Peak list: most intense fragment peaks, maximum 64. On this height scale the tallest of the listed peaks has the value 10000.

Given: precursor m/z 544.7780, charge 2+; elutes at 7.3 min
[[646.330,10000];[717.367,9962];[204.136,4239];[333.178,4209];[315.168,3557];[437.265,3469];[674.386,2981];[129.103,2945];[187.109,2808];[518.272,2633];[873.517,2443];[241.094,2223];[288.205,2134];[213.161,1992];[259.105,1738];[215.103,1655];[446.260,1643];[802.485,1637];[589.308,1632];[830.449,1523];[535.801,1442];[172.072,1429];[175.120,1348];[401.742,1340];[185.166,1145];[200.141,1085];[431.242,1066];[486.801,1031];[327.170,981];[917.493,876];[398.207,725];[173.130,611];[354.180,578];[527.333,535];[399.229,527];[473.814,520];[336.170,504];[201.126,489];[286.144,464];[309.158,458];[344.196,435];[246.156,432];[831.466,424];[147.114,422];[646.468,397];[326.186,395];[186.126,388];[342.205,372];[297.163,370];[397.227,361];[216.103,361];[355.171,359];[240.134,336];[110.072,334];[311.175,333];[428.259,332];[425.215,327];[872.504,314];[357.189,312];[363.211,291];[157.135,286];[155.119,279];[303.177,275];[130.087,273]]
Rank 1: GNSLAGASGAAGR (confidence 99%)
Elemental formula: C42H73N17O17
Monoisotopic mass: 1087.5370 Da
Intensity explained: 43%
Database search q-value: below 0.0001
Species: Acididesulfobacillus acetoxydans
Precursor neutral mass: 1087.541 Da
Order not fixed by the main ion series: G1-N2, G9-A10, A11-G12
Assigned peaks: 175.120 y1; 303.177 y3; 431.242 y5; 518.272 y6; 589.308 y7; 646.330 y8; 717.367 y9; 830.449 y10; 917.493 y11; 172.072 b2; 259.105 b3; 357.189 y4-NH3; 241.094 b3-H2O; 354.180 b4-H2O; 425.215 b5-H2O; 315.168 int NSL

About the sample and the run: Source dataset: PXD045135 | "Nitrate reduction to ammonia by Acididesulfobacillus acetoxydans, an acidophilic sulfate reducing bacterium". Sampled organism(s): Acididesulfobacillus acetoxydans. For digestion, trypsin was used. Note that the data were acquired on Orbitrap Exploris 480 with HCD fragmentation.